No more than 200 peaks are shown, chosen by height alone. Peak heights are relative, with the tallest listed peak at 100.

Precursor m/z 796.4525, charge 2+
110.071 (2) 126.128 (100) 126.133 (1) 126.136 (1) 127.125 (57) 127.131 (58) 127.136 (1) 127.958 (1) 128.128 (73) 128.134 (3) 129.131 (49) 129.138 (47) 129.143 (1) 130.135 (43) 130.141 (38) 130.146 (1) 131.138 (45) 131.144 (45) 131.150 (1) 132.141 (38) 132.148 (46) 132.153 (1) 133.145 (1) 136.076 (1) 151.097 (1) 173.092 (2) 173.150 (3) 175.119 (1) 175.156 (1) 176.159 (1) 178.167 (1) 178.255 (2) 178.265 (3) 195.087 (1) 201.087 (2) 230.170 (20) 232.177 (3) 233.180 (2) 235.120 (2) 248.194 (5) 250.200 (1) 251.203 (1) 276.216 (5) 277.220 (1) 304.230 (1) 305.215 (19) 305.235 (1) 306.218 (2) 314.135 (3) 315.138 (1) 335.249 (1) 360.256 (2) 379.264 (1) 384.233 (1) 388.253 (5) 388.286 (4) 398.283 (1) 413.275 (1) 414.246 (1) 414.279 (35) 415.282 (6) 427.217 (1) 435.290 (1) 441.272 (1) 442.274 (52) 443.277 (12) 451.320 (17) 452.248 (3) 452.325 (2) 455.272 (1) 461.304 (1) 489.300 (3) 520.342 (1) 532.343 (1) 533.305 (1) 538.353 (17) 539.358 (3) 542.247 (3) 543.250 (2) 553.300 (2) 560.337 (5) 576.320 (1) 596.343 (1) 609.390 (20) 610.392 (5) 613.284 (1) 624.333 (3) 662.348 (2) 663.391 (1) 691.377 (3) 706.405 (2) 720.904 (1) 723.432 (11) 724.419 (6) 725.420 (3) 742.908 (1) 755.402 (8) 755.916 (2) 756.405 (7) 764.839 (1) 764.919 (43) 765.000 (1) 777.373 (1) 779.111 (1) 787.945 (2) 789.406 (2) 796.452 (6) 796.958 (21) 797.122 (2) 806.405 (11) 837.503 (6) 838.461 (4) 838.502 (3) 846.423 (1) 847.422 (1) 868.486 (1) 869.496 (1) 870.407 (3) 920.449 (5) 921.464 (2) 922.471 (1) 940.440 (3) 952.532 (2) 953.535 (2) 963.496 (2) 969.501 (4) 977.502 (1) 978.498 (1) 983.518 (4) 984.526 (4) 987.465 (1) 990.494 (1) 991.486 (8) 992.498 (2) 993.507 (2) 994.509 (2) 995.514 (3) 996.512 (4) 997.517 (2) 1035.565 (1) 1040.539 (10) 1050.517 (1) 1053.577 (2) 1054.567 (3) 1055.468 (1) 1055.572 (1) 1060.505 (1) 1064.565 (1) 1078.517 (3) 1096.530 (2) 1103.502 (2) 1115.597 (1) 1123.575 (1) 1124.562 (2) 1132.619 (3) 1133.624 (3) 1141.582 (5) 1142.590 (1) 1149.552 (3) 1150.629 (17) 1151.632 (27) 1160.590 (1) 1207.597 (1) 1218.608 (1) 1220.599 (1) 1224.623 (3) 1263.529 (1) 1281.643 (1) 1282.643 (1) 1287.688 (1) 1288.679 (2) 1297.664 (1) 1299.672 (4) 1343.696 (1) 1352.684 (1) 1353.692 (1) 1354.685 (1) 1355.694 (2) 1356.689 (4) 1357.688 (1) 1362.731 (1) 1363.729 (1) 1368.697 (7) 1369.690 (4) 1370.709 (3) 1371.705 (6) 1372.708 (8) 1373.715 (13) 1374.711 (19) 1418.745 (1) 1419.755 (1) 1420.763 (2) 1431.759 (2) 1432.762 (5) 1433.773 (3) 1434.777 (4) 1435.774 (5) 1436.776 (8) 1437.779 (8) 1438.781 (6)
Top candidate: [TMTpro]-HPTDLDASK[TMTpro] 0.99
Mods: a TMTpro tag on the N-terminus and a TMTpro tag on K9 | Elemental formula: C57[13C]14H116N14[15N]4O22 | Precursor mass error: +2.6 ppm | Cleavages seen: 8 of 8 | Source protein: Creatine kinase S-type, mitochondrial (Ckmt2, Q6P8J7) | Protein positions: 141-149 | Precursor neutral mass: 1590.890 Da
Peaks accounted for: tag reporter (126.128) | tag reporter (128.128) | tag reporter (127.131) | tag reporter (127.125) | b1 (442.274) | tag reporter (129.131) | tag reporter (129.138) | tag reporter (132.148) | tag reporter (131.138) | tag reporter (131.144) | tag reporter (130.135) | tag reporter (132.141) | tag reporter (130.141) | a1 (414.279) | y3 (609.390) | tag ion (305.215) | y8 (1150.629) | y2 (538.353) | y1 (451.320) | b1 M+1 (443.277) | b4 (755.402) | b4 M+1 (756.405) | a1 M+1 (415.282) | y5 (837.503) | y4 (724.419) | p++ (796.452) | y3 M+1 (610.392) | b8 (1141.582) | b6 (983.518) | tag reporter (128.134) | y8-H2O M+1 (1133.624) | internal-PTDLD (542.247) | y2 M+1 (539.358) | y5 M+1 (838.502) | y8-H2O (1132.619) | internal-PTD (314.135) | y4 M+1 (725.420) | y6 (952.532) | y4-H2O (706.405) | y6 M+1 (953.535) | H immonium (110.071) | y7 (1053.577) | tag ion M+1 (306.218) | p-NH3++ (787.945) | y1 M+1 (452.325) | internal-PTDLD M+1 (543.250) | tag reporter (126.133) | tag reporter (126.136) | b5 (868.486) | tag reporter (129.143) | internal-PTDL (427.217) | internal-PTD M+1 (315.138) | internal-PTDLDA (613.284) | tag reporter (133.145) | b8-H2O (1123.575) | b5 M+1 (869.496) | tag reporter (131.150) | y7-H2O (1035.565) | tag reporter (132.153) | b8 M+1 (1142.590) | tag reporter (127.136) | y2-H2O (520.342) | tag reporter (130.146)
Likely also present: [TMTpro]-M[Oxidation]TAMDNASK[TMTpro]/2 at m/z 796.92, with b2 (553.300) | b3 (624.333) | y4 (723.432) | y5 (838.461) | b5 (870.407) | y6 (969.501) | y7 (1040.539)

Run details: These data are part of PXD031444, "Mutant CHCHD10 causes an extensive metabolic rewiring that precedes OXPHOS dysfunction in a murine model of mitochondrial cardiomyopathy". Sample: Mus musculus. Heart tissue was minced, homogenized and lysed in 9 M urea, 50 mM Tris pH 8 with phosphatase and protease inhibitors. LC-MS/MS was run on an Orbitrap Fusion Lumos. The sample: material: heart. Proteins were subjected to digestion with trypsin. Note that the data were acquired on Orbitrap Fusion Lumos with HCD fragmentation.